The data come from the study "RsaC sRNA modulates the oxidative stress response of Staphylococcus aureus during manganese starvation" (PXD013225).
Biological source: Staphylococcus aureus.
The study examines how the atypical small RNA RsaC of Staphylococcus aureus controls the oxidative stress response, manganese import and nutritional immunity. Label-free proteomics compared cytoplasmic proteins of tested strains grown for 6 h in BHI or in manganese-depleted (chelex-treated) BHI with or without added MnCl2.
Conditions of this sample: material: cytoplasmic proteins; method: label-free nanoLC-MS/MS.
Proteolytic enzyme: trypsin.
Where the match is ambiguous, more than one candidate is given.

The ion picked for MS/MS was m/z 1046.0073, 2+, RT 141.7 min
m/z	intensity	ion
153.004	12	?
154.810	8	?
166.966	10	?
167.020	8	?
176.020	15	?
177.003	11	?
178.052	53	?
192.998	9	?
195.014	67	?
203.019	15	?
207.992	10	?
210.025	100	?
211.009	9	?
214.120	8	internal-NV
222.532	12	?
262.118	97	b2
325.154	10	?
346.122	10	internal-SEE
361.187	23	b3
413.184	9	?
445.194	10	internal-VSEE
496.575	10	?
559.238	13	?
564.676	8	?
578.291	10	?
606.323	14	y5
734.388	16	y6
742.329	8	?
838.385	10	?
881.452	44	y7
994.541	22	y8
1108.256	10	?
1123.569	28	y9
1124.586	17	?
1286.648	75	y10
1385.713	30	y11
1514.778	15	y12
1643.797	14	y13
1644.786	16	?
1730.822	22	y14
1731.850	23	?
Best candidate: FNVSEEVYEIFQNTMLK
ID confidence: 99%
Modifications: none
Calculated mass: 2090.0030 Da
Intensity explained: 47%
Bond coverage: 11 of 16
Protein match: Transketolase (tkt, P66962)
Protein positions: 285-301
Protein's organism: Staphylococcus aureus